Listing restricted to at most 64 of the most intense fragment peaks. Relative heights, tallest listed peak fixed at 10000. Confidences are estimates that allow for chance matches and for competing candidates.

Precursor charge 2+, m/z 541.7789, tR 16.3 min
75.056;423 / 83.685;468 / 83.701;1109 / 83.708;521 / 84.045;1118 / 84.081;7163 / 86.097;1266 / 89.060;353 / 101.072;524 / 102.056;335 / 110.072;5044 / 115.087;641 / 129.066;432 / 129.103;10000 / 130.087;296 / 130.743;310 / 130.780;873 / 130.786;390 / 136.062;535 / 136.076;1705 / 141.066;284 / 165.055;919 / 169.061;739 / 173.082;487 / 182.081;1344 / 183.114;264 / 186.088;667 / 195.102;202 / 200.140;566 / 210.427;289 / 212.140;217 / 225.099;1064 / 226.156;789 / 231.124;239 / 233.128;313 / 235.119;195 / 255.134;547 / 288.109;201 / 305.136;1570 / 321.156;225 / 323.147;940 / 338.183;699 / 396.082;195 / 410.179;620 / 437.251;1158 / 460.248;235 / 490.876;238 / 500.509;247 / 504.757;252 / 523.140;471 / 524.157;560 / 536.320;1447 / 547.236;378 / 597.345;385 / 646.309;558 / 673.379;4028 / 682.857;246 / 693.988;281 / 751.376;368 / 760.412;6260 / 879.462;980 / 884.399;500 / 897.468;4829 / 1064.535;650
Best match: GQHSHVVRY
Assignment confidence: 99%
Mods: none
Error: +1.4 ppm
Explained intensity: 51%
Cleavages seen: 7 of 8
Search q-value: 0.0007
Protein match: Wee1-like protein kinase (WEE1, P30291)
Protein's organism: Homo sapiens
Neutral mass: 1081.543 Da
Order taken from the database: G1-Q2
Fragment assignments: y1 (182.081), y2 (338.183), y3 (437.251), y4 (536.320), y5 (673.379), y6 (760.412), y7 (897.468), b2 (186.088), b3 (323.147), b4 (410.179), b5 (547.236), b6 (646.309), y2-NH3 (321.156), y7-H2O (879.462), y8-NH3(2+) (504.757), b2-NH3 (169.061), b3-H2O (305.136), int HS (225.099), imm. Q-NH3 (84.045), imm. Q (101.072), imm. H (110.072), imm. Y (136.076)

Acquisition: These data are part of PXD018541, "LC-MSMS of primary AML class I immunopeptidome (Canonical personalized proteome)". The origin of the sample is Homo sapiens. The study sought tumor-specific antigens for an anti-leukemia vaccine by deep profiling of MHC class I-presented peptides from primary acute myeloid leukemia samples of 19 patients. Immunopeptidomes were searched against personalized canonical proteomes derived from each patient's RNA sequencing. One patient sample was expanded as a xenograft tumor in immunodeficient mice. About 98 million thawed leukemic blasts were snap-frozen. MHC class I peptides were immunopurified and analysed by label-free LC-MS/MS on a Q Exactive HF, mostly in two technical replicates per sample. Sample conditions: material: leukemic blasts; clinical group: acute myeloid leukemia; extract: MHC class I peptides. No enzymatic digestion preceded the measurement of these peptides. Measurements were performed with Q Exactive HF as the instrument.